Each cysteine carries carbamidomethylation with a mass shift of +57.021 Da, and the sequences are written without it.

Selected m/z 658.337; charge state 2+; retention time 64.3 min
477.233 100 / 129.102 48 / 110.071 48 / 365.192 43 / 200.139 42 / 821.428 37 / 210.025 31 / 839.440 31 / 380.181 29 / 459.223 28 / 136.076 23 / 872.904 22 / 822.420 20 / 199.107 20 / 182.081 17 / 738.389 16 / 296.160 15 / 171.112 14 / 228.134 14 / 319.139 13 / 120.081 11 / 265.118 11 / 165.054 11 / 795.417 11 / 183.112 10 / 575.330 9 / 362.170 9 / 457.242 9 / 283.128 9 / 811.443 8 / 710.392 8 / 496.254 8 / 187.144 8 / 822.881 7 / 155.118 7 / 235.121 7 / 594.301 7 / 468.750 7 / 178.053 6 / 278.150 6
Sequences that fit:
#1 INHPLYTPPTY: 0.99
Formula: C63H90N14O17 | Theoretical neutral mass: 1314.6608 Da | Intensity explained: 73% | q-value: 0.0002 | Order not shown by the fragments: I1-N2, P4-L5
Fragment assignments:
mz,ion
110.071,immonium H
136.076,immonium Y
171.112,int TP-CO
182.081,y1
199.107,int TP
200.139,a2
228.134,b2
235.121,int HP
265.118,y2-H2O
278.150,int TPP-H2O
283.128,y2
296.160,int TPP
362.170,y3-H2O
365.192,b3
380.181,y3
459.223,y4-H2O
468.750,b8++
477.233,y4
575.330,b5
710.392,a6
738.389,b6
811.443,a7
821.428,b7-H2O
822.420,b7-NH3
839.440,b7

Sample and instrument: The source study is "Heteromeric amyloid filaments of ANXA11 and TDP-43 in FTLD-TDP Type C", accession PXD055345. The sample under study is from Homo sapiens. Sample conditions: material: prefrontal cortex, sarkosyl-insoluble filament extract; clinical group: FTLD-TDP type C; extract: sarkosyl-insoluble, chymotrypsin digest; fraction: 4. Proteolytic enzyme: chymotrypsin. Peptides were fragmented with HCD and the spectra were recorded on Q Exactive Plus.